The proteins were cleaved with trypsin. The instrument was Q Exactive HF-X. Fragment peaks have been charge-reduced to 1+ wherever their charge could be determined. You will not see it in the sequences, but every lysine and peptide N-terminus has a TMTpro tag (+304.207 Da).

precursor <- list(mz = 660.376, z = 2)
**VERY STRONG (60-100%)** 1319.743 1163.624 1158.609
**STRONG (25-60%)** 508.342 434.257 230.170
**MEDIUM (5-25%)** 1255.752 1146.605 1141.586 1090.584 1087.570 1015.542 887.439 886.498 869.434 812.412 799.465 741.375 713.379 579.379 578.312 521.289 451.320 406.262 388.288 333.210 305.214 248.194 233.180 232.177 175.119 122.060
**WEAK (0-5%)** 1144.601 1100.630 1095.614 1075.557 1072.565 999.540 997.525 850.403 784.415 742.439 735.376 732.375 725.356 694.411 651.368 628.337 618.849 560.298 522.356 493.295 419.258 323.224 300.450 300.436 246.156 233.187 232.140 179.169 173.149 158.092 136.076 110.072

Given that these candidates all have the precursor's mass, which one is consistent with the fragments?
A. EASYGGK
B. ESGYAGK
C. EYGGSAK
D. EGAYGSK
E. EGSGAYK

B, ESGYAGK. Totals of matched b and y ions: 6 for A, 12 for B, 5 for C, 4 for D and 6 for E.

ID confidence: 99%
Annotated peaks: 136.08 is imm Y; 305.21 is cleaved tag; 406.26 is a1; 434.26 is b1; 451.32 is y1; 493.30 is a2; 508.34 is y2; 521.29 is b2; 560.30 is b3-H2O; 578.31 is b3; 579.38 is y3; 651.37 is prec-H2O 2+; 713.38 is a4; 741.38 is b4; 742.44 is y4; 784.42 is a5; 799.47 is y5; 812.41 is b5; 869.43 is b6; 886.50 is y6; 1319.74 is prec